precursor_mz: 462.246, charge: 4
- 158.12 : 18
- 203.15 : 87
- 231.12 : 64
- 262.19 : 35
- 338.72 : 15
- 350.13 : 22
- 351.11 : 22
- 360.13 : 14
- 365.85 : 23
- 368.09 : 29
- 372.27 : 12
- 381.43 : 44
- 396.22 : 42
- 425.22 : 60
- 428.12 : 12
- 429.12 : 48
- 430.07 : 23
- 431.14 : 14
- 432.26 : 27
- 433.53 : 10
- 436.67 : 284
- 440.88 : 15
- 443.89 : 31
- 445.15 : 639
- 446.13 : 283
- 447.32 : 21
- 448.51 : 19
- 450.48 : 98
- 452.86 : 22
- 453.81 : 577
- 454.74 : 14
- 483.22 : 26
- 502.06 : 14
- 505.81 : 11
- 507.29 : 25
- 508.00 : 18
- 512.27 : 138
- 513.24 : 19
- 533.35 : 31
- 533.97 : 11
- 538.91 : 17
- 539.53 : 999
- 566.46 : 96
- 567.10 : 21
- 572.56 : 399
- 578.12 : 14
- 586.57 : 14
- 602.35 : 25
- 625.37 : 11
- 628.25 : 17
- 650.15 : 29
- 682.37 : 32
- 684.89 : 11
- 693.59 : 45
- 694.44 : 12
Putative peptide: MVTESPAKPSVEEASRK
Assignment confidence: 95%
Lower-ranked matches: none found
Modified residues: none; Chemical formula: C77H132N22O28S; Calculated monoisotopic mass: 1844.9302 Da; Bonds covered: 3 of 16; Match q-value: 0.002; Neutral mass: 1844.955 Da; Order not fixed by the main ion series: T3-S5, P6-K17
Ion assignments: 650.15 [y12^2+] | 539.53 [y15^3+ +TES] | 572.56 [y16^3+ +V] | 203.15 [a2]

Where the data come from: Protease for the digest: trypsin. The fragmentation method was CID, and the measurements were made on Orbitrap Fusion. Fragments were measured at unit resolution, so match them within 0.5 m/z.